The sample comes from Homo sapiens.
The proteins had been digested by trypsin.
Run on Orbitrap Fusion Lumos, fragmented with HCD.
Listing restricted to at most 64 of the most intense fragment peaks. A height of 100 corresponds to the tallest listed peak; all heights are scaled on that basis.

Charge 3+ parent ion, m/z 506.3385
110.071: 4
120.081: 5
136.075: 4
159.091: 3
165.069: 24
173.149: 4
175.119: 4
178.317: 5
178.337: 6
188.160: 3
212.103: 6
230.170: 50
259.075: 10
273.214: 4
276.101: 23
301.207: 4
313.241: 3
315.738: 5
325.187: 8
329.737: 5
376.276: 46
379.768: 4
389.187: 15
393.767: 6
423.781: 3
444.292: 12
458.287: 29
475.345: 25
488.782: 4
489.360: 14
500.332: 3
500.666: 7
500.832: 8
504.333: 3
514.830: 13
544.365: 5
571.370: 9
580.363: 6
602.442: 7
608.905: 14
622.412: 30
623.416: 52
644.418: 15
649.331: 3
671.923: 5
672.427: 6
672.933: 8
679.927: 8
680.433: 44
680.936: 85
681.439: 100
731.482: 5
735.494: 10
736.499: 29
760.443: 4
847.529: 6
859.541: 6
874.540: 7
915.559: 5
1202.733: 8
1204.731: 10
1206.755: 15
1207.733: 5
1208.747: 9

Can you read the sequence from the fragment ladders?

Precursor (3+) at m/z 506.3385: neutral mass 1515.994 Da.

We read the y series from the C-terminus, starting from water plus a proton (19.018):
y1 376.276: +357.258 = K(+229.16)
y2 489.360: +113.084 = L/I
y3 602.442: +113.082 = L/I
y4 731.482: +129.040 = E
y5 859.541: +128.059 = Q
Subtract the last y ion from the whole peptide (MH+): 657.46 = a gap, perhaps A + K(+229.16), after taking off the terminal +229.16

b series, reading in from the N-terminus, initial value a proton (1.007):
b1 301.207: +300.200 = A with the terminal +229.16
b(n) 915.559: +614.352 = a stretch of undetermined residues
Difference between MH+ less water and the last b ion: 583.43 = a stretch of undetermined residues

b 301.207 plus y 859.541 differs from the neutral mass plus two protons by 357.26 = K(+229.16)

Record: peptide [TMT6plex]-AK[TMT6plex]QEILK[TMT6plex], matched; mass 1515.996 Da, calculated. The steps do not tell L from I, so the letters chosen there are not shown by the ladders.

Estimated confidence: near certain
Matched peaks: {"230.170": "cleaved tag", "273.214": "a1", "301.207": "b1", "329.737": "b2(2+)", "376.276": "y1", "393.767": "b3(2+)", "458.287": "b4(2+)", "489.360": "y2", "500.332": "precursor-H2O(3+)", "500.666": "precursor-NH3(3+)", "514.830": "b5(2+)", "571.370": "b6(2+)", "602.442": "y3", "608.905": "y6(2+)", "731.482": "y4", "859.541": "y5", "915.559": "b4"}